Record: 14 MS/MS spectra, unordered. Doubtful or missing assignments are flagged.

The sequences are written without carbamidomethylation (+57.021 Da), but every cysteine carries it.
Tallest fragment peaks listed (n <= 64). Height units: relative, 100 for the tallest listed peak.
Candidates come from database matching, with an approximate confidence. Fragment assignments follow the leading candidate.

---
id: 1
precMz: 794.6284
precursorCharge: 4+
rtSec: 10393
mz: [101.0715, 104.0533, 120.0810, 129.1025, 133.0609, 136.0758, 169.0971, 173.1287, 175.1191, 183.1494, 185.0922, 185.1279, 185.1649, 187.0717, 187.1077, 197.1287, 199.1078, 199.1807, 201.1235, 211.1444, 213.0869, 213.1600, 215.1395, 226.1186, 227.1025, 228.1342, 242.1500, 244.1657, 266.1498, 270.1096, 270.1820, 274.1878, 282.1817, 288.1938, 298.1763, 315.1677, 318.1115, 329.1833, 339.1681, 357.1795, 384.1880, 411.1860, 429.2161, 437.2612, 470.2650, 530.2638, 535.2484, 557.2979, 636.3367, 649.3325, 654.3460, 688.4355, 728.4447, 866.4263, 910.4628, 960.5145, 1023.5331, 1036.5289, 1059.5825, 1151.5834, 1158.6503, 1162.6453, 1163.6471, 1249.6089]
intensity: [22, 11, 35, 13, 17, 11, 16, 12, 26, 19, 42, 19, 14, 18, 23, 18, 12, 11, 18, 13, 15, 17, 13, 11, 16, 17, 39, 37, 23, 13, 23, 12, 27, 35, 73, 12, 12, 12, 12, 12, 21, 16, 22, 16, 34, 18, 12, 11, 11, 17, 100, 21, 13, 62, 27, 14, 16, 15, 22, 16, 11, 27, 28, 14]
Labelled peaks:
244.1657: y2
187.1077: y3^2
470.2650: y4
557.2979: y5
654.3460: y6
866.4263: y8
1036.5289: y10
185.0922: b2
298.1763: b3
429.2161: b4
530.2638: b5
129.1025: y1-18
636.3367: y6-18
270.1820: a3
226.1186: int GAP
266.1498: int APP
270.1096: int PGD
357.1795: int TPGT
384.1880: int PGTGA
411.1860: int PSPE
535.2484: int PPAPGD
101.0715: imm. Q
104.0533: imm. M
120.0810: imm. F
Peptide: (ac)-AALMTPGTGAPPAPGDFSGEGSQGLPDPSPEPK (confidence 90%)
Formula: C138H211N35O49S
Precursor error: +0.9 ppm
Share of listed intensity explained: 48%
Cleavages seen: 11 of 32

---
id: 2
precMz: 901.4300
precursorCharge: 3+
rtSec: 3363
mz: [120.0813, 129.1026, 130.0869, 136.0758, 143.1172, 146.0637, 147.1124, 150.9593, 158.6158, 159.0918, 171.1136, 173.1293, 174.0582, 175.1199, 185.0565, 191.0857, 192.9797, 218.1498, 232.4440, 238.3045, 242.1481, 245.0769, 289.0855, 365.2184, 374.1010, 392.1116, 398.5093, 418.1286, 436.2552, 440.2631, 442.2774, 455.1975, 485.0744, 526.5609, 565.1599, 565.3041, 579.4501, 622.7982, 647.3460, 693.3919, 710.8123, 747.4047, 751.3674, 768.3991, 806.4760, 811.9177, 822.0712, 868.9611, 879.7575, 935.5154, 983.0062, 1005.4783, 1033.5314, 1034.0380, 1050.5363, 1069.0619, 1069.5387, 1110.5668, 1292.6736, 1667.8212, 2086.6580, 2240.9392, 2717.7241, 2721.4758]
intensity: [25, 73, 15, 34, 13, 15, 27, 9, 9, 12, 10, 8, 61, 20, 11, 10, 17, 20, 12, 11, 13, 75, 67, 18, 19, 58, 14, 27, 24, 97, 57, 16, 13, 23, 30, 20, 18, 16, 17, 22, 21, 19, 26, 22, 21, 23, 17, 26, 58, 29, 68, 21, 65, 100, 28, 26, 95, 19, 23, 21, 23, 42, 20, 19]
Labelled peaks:
147.1124: y1
218.1498: y2
365.2184: y3
436.2552: y4
565.3041: y5
693.3919: y6
806.4760: y7
935.5154: y8
1050.5363: y9
1292.6736: y11
768.3991: y13^2
811.9177: y14^2
983.0062: y17^2
1033.5314: y18^2
1069.0619: y19^2
129.1026: y1-18
130.0869: y1-17
374.1010: int DEM(ox)-18
392.1116: int DEM(ox)
120.0813: imm. F
1034.0380: y18^2 M+1
Peptide: (carb)-MDEM(ox)ATTQISKDELDELKEAFAK (confidence 60%); alternatively (carb)-M(ox)DEMATTQISKDELDELKEAFAK (confidence 30%)

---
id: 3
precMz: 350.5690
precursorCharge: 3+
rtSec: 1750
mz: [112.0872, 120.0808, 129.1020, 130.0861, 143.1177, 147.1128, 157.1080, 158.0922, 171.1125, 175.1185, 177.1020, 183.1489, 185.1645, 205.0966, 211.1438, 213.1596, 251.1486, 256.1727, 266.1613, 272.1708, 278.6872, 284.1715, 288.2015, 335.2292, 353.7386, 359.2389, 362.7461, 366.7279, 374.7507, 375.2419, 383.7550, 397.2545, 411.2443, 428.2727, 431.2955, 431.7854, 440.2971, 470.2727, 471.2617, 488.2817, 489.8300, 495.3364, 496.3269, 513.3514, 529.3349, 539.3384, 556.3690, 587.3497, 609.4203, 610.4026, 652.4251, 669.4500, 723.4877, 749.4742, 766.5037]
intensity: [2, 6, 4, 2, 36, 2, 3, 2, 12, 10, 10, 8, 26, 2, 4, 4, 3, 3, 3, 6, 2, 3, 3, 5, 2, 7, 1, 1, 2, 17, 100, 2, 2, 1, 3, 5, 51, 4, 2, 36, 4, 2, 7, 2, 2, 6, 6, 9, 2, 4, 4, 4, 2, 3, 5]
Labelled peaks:
175.1185: y1
272.1708: y2
428.2727: y3
556.3690: y4
278.6872: y4^2
669.4500: y5
335.2292: y5^2
766.5037: y6
383.7550: y6^2
256.1727: y6^3
440.2971: y7^2
489.8300: y8^2
171.1125: b2
157.1080: y1-18
158.0922: y1-17
411.2443: y3-17
539.3384: y4-17
652.4251: y5-17
749.4742: y6-17
375.2419: y6-17^2
431.7854: y7-17^2
143.1177: a2
183.1489: int IP-28
185.1645: int VI-28
211.1438: int IP
213.1596: int VI
495.3364: int PLKR
112.0872: imm. R-17
Peptide: AVIPLKRPR (confidence 99%)
Formula: C48H88N16O10
Precursor error: -1.7 ppm
Share of listed intensity explained: 72%
Cleavages seen: 8 of 8

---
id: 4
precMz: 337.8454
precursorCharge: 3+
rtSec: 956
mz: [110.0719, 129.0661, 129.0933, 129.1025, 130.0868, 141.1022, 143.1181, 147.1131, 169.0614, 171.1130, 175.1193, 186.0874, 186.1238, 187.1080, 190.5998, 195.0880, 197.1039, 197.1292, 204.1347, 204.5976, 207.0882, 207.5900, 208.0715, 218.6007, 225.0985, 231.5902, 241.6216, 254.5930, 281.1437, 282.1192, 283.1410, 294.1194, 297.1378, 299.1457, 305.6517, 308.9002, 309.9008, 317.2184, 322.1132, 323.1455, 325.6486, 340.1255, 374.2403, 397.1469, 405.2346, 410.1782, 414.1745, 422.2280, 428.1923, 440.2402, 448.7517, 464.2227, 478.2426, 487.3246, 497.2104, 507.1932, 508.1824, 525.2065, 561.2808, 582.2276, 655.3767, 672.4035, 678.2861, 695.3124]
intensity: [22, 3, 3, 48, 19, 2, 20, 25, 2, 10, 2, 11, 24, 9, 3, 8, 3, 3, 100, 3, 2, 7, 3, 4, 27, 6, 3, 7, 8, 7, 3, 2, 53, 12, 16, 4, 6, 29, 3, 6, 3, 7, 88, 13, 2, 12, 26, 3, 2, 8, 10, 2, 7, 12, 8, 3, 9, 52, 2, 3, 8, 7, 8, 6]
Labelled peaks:
147.1131: y1
204.1347: y2
317.2184: y3
374.2403: y4
487.3246: y5
672.4035: y7
405.2346: y8^2
448.7517: y9^2
340.1255: b3
397.1469: b4
525.2065: b5
695.3124: b7
129.1025: y1-18
130.0868: y1-17
186.1238: y2-18
187.1080: y2-17
655.3767: y7-17
440.2402: y9-17^2
322.1132: b3-18
507.1932: b5-18
508.1824: b5-17
254.5930: b5-17^2
678.2861: b7-17
497.2104: a5
143.1181: int LG-28
171.1130: int LG
186.0874: int GQ
195.0880: int HG
197.1039: int SH-28
207.0882: int SH-18
225.0985: int SH
282.1192: int SHG
323.1455: int HGQ
410.1782: int SHGQ
110.0719: imm. H
Peptide: N(deam)SHGQLGLGK (confidence 99%)
Formula: C42H70N14O15
Precursor error: -0.1 ppm
Share of listed intensity explained: 76%
Cleavages seen: 9 of 9

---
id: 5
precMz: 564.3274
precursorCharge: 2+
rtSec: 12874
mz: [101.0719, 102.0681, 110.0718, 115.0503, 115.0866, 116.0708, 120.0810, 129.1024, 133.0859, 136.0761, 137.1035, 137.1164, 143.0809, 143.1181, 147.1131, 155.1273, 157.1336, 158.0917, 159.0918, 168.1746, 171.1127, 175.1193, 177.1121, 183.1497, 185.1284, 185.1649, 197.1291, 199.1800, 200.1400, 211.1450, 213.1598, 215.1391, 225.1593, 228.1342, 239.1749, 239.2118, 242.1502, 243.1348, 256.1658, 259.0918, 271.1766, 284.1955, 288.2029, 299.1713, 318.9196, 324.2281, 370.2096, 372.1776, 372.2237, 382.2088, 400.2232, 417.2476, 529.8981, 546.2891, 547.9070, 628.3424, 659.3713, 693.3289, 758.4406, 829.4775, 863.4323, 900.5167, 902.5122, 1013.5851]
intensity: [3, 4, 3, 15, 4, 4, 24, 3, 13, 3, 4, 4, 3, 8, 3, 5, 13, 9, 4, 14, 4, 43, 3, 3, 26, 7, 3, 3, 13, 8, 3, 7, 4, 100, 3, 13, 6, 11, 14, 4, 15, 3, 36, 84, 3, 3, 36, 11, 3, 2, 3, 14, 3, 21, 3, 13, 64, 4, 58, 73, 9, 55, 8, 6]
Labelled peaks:
175.1193: y1
288.2029: y2
417.2476: y3
546.2891: y4
659.3713: y5
758.4406: y6
829.4775: y7
900.5167: y8
115.0503: b1
228.1342: b2
299.1713: b3
370.2096: b4
158.0917: y1-17
400.2232: y3-17
200.1400: a2
271.1766: a3
115.0866: int AA-28
143.0809: int AA
143.1181: int AV-28
157.1336: int LA-28
171.1127: int AV
185.1284: int LA
185.1649: int VL-28
213.1598: int VL
215.1391: int LE-28
242.1502: int AAV
243.1348: int LE
256.1658: int LAA
259.0918: int EE
284.1955: int AVL
372.1776: int LEE
Peptide: (carb)-ALAAVLEELR (confidence 99%)
Formula: C49H86N14O16
Precursor error: +5.0 ppm
Share of listed intensity explained: 80%
Cleavages seen: 9 of 9

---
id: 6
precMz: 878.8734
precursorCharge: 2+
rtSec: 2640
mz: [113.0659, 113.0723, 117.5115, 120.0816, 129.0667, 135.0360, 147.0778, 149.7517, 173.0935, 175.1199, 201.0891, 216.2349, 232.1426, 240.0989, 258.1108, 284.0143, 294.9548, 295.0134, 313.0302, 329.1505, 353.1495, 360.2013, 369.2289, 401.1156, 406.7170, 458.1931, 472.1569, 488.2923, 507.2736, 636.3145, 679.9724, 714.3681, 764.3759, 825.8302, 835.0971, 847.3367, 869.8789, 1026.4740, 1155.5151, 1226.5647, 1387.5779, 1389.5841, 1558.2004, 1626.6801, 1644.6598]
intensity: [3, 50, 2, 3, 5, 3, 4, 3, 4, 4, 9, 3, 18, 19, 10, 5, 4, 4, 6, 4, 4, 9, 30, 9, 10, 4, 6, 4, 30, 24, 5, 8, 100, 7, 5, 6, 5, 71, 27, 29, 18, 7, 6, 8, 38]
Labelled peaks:
175.1199: y1
232.1426: y2
360.2013: y3
507.2736: y4
636.3145: y5
764.3759: y7
1026.4740: y9
1155.5151: y10
1226.5647: y11
1626.6801: y14-17
353.1495: b3-18
869.8789: precursor-18^2
129.0667: int GA
173.0935: int AE-28
201.0891: int AE
240.0989: int EQ-18
258.1108: int EQ
120.0816: imm. F
Peptide: (ac)-AEQCAEFDGAEFQGR (confidence 99%)
Formula: C73H105N21O28S
Precursor error: +9.3 ppm
Share of listed intensity explained: 60%
Cleavages seen: 9 of 14

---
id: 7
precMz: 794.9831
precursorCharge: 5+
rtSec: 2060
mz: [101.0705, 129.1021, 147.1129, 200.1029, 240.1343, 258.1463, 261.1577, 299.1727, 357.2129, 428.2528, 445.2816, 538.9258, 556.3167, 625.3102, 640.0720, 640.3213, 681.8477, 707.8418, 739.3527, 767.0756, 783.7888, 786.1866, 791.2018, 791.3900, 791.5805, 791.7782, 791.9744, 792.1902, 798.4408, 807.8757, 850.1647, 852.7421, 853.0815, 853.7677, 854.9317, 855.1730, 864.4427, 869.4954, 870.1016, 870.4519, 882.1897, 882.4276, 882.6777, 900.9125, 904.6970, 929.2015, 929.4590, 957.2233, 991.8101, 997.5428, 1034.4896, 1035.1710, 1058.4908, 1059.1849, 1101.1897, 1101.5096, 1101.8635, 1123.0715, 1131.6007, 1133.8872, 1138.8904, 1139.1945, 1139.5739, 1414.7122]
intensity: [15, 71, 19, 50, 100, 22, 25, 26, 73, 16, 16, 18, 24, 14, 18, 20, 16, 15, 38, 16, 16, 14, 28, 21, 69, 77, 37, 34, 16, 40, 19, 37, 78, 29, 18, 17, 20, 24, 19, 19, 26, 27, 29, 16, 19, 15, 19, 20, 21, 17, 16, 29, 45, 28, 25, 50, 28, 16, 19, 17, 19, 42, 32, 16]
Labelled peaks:
147.1129: y1
261.1577: y2
445.2816: y4
625.3102: y11^2
681.8477: y12^2
739.3527: y13^2
807.8757: y14^2
538.9258: y14^3
864.4427: y15^2
852.7421: y22^3
991.8101: y25^3
1034.4896: y26^3
1101.1897: y28^3
1138.8904: y29^3
258.1463: b2
357.2129: b3
428.2528: b4
556.3167: b5
798.4408: b7
869.4954: b8
997.5428: b9
707.8418: b12^2
129.1021: y1-18
240.1343: b2-18
1139.5739: b10-18
791.3900: precursor-17^5
299.1727: int VAQ
101.0705: imm. Q
853.0815: y22^3 M+1
Peptide: EKVAQLEAQCQEPCKDTVQIHDITGKDCQDIANK picked at isotope +1 (confidence 90%)
Formula: C163H269N49O60S3
Share of listed intensity explained: 48%
Cleavages seen: 17 of 33

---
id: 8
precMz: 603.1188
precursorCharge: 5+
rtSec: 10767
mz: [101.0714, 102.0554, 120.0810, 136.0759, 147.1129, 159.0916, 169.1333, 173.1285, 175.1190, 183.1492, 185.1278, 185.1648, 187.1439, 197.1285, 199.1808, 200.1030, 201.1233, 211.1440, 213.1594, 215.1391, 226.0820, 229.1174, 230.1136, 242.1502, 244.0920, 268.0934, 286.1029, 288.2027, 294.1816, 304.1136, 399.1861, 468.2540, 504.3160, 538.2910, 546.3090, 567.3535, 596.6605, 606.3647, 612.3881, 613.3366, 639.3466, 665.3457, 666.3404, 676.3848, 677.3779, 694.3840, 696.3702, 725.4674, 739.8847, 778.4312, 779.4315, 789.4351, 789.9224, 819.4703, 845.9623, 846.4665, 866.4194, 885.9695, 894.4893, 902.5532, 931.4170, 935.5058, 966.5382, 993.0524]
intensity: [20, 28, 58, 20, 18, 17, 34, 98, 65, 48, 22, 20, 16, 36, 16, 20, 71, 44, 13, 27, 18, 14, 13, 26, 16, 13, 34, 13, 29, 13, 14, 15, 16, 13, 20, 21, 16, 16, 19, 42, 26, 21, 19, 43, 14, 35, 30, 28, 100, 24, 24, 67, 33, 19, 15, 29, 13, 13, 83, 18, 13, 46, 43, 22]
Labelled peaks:
175.1190: y1
613.3366: y5
935.5058: y8
468.2540: y8^2
546.3090: y9^2
639.3466: y10^2
696.3702: y11^2
739.8847: y12^2
845.9623: y14^2
894.4893: y15^2
596.6605: y15^3
694.3840: y18^3
201.1233: b2
885.9695: y15-17^2
173.1285: a2
294.1816: int PPV
504.3160: int PPVPL
101.0714: imm. Q
102.0554: imm. E
159.0916: imm. W
846.4665: y14^2 M+1
Peptide: SLLSSAENEPPVPLVSNWRPPQPINNR (confidence 90%)
Formula: C133H211N39O41
Precursor error: -1.6 ppm
Share of listed intensity explained: 44%
Cleavages seen: 11 of 26

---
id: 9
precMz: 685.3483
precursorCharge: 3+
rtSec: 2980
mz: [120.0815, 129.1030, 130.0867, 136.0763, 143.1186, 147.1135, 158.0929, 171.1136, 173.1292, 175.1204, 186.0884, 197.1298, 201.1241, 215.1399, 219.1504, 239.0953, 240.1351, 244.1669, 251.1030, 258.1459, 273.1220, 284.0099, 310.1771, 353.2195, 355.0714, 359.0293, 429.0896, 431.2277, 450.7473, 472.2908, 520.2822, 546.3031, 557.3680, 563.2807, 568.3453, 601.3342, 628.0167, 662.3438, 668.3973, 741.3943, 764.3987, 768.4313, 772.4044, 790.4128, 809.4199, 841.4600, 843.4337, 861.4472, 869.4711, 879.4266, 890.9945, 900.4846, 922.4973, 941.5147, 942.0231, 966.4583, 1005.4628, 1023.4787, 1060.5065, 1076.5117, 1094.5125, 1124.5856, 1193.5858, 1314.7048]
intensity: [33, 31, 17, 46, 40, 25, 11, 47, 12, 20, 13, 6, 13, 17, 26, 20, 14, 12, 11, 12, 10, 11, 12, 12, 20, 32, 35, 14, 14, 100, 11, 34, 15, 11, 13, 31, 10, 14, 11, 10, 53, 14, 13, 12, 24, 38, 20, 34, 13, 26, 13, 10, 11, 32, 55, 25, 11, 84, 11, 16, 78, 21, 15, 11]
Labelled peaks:
175.1204: y1
472.2908: y4
601.3342: y5
764.3987: y6
879.4266: y7
966.4583: y8
1023.4787: y9
1094.5125: y10
1193.5858: y11
171.1136: b2
258.1459: b3
790.4128: b8
861.4472: b9
158.0929: y1-17
1005.4628: y9-18
1076.5117: y10-18
240.1351: b3-18
353.2195: b4-18
772.4044: b8-18
843.4337: b9-18
143.1186: a2
173.1292: int SL-28
186.0884: int GQ
197.1298: int PV
201.1241: int SL
273.1220: int SGQ
120.0815: imm. F
136.0763: imm. Y
Peptide: VASLFSGQAVAGSDYEPVTR (confidence 99%)
Formula: C90H140N24O31
Precursor error: +5.6 ppm
Share of listed intensity explained: 54%
Cleavages seen: 12 of 19

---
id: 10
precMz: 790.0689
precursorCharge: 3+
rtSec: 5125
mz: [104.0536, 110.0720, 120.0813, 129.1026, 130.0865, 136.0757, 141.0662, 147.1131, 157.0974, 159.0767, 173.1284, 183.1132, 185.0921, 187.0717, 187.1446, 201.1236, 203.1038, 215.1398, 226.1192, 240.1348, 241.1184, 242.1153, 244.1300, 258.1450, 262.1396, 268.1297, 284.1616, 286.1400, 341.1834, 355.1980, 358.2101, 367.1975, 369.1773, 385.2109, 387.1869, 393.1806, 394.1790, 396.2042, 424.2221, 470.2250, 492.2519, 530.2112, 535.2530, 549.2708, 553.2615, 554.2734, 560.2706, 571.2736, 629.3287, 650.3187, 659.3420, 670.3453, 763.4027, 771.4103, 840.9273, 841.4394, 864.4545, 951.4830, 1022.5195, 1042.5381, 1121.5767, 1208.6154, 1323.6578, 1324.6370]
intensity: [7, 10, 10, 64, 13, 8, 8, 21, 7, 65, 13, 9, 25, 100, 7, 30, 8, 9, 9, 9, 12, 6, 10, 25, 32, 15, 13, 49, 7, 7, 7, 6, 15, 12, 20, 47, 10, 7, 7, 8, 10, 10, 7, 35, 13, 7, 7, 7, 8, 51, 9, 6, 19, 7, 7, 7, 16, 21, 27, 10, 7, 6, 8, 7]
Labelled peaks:
147.1131: y1
262.1396: y2
393.1806: y3
492.2519: y4
549.2708: y5
650.3187: y6
763.4027: y7
864.4545: y8
951.4830: y9
1022.5195: y10
1208.6154: y12
1323.6578: y13
840.9273: y17^2
187.0717: b2
286.1400: b3
387.1869: b4
129.1026: y1-18
130.0865: y1-17
244.1300: y2-18
268.1297: b3-18
369.1773: b4-18
470.2250: b5-18
571.2736: b6-18
670.3453: b7-18
159.0767: a2
258.1450: a3
157.0974: int GV
173.1284: int VT-28
183.1132: int VT-18
185.0921: int TT-18
187.1446: int TI-28
201.1236: int VT
203.1038: int TT
215.1398: int TI
358.2101: int TGAK
104.0536: imm. M
Peptide: DAVTTTVTGAKDSVASTITGVMDK (confidence 99%)
Formula: C98H170N26O39S
Precursor error: +0.4 ppm
Share of listed intensity explained: 77%
Cleavages seen: 16 of 23

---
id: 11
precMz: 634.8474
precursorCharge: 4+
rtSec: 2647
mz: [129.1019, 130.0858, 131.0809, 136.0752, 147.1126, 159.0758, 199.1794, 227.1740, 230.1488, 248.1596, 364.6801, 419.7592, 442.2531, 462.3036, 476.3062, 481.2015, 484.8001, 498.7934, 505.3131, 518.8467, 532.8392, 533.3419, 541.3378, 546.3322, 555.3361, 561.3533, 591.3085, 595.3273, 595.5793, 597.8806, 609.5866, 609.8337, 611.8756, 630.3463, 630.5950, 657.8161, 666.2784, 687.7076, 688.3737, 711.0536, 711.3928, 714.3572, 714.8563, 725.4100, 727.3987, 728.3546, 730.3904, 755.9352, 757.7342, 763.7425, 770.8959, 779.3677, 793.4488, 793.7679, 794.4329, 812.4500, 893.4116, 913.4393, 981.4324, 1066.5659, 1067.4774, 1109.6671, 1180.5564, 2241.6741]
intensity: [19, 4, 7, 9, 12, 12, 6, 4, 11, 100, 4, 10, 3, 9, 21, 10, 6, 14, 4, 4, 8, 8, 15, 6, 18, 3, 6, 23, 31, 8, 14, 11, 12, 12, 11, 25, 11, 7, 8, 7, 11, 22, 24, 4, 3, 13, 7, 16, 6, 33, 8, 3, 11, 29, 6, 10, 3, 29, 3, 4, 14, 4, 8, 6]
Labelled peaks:
147.1126: y1
248.1596: y2
728.3546: y6
364.6801: y6^2
913.4393: y8
657.8161: y12^2
714.3572: y13^2
770.8959: y14^2
727.3987: y19^3
793.4488: y21^3
595.3273: y21^4
812.4500: y22^3
609.5866: y22^4
159.0758: b2
442.2531: b8^2
498.7934: b9^2
1109.6671: b10
555.3361: b10^2
611.8756: b11^2
755.9352: b14^2
687.7076: b19^3
725.4100: b20^3
763.7425: b21^3
129.1019: y1-18
130.0858: y1-17
230.1488: y2-18
546.3322: b10-18^2
131.0809: a2
630.3463: precursor-18^4
630.5950: precursor-17^4
199.1794: int LI-28
227.1740: int LI
481.2015: int HDLD
595.5793: y21^4 M+1
609.8337: y22^4 M+1
714.8563: y13^2 M+1
Peptide: TGPTLRKELILSSNIGQHDLDTK (confidence 99%)
Formula: C109H186N32O37
Precursor error: -2.0 ppm
Share of listed intensity explained: 70%
Cleavages seen: 14 of 22

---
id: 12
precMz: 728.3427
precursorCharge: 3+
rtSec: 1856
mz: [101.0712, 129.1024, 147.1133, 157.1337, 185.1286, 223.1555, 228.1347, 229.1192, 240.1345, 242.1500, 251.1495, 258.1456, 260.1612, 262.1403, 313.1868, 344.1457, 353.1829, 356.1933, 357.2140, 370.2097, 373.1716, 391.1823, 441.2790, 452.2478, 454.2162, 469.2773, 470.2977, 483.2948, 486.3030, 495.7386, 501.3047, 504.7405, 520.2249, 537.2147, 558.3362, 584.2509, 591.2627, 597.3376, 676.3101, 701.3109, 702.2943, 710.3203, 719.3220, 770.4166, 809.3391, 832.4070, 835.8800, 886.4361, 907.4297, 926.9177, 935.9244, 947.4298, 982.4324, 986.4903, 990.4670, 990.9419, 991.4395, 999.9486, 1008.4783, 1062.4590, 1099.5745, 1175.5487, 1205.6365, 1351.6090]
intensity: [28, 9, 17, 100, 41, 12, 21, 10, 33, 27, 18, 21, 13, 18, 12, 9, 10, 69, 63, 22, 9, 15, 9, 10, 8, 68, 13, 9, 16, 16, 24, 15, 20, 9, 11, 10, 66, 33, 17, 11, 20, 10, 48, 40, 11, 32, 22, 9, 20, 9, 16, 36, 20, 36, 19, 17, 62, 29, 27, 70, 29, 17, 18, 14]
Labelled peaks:
147.1133: y1
262.1403: y2
391.1823: y3
520.2249: y4
591.2627: y5
719.3220: y6
832.4070: y7
947.4298: y8
1062.4590: y9
1175.5487: y10
835.8800: y14^2
935.9244: y16^2
999.9486: y17^2
185.1286: b2
313.1868: b3
907.4297: b8
454.2162: b8^2
1008.4783: b9
504.7405: b9^2
1351.6090: b12
676.3101: b12^2
129.1024: y1-18
373.1716: y3-18
701.3109: y6-18
702.2943: y6-17
926.9177: y16-18^2
990.9419: y17-18^2
990.4670: b9-18
991.4395: b9-17
495.7386: b9-18^2
157.1337: a2
229.1192: int LD
242.1500: int LQ
344.1457: int LDD
101.0712: imm. Q
Peptide: ALQEAHQ(deam)QTLDDLQAEEDK (confidence 60%); alternatively ALQEAHQQ(deam)TLDDLQAEEDK (confidence 35%)

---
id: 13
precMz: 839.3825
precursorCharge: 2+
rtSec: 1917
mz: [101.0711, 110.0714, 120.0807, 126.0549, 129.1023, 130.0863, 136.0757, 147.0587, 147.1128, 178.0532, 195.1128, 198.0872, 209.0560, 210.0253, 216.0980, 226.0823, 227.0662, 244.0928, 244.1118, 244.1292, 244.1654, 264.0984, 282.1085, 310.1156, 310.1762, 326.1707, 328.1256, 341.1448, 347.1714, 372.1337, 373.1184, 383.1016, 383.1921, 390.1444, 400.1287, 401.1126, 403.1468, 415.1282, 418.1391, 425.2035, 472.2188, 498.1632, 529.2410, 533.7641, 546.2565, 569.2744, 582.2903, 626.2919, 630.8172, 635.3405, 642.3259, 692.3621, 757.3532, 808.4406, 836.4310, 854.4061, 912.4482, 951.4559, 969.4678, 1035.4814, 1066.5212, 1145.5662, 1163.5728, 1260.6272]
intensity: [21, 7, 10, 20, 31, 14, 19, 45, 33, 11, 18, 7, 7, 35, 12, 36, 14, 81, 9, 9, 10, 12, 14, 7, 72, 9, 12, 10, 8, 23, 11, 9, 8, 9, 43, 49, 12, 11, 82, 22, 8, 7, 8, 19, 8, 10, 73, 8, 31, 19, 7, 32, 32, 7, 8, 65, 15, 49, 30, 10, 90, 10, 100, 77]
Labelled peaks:
147.1128: y1
310.1762: y2
425.2035: y3
635.3405: y5
692.3621: y6
912.4482: y8
969.4678: y9
1066.5212: y10
533.7641: y10^2
1163.5728: y11
582.2903: y11^2
1260.6272: y12
630.8172: y12^2
418.1391: b3
129.1023: y1-18
130.0863: y1-17
951.4559: y9-18
1145.5662: y11-18
400.1287: b3-18
401.1126: b3-17
498.1632: b4-17
390.1444: a3
195.1128: int PP
326.1707: int PID
383.1921: int GPID
472.2188: int PPGGY
529.2410: int PPGGYG
569.2744: int PPPGGY
101.0711: imm. Q
136.0757: imm. Y
Peptide: (carb)-QDMPPPGGYGPIDYK (confidence 99%)
Formula: C75H108N18O24S
Precursor error: -0.0 ppm
Share of listed intensity explained: 63%
Cleavages seen: 10 of 14

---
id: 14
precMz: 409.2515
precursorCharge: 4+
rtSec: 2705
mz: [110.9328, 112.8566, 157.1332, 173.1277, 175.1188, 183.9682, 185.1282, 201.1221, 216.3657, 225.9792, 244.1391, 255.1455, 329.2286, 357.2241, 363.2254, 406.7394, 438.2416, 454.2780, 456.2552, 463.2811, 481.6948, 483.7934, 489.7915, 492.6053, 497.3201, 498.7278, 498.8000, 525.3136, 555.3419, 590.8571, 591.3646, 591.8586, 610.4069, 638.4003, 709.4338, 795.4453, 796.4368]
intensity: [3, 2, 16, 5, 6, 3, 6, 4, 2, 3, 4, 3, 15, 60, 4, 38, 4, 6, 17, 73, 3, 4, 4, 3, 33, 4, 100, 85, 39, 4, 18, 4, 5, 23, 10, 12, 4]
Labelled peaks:
175.1188: y1
456.2552: y4
363.2254: y6^2
406.7394: y7^2
463.2811: y8^2
498.8000: y9^2
555.3419: y10^2
590.8571: y11^2
244.1391: b2
357.2241: b3
454.2780: b4
525.3136: b5
638.4003: b6
709.4338: b7
255.1455: y2-17
438.2416: y4-18
795.4453: y7-17
489.7915: y9-18^2
329.2286: a3
497.3201: a5
157.1332: int AL-28
173.1277: int SL-28
185.1282: int AL
201.1221: int SL
Peptide: RSLPALALSLRPSPR (confidence 99%)
Formula: C72H128N24O19
Precursor error: -1.1 ppm
Share of listed intensity explained: 91%
Cleavages seen: 10 of 14

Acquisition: Organism(s): Homo sapiens. Enzymatic digestion was performed using trypsin. Fragment ions were generated by HCD.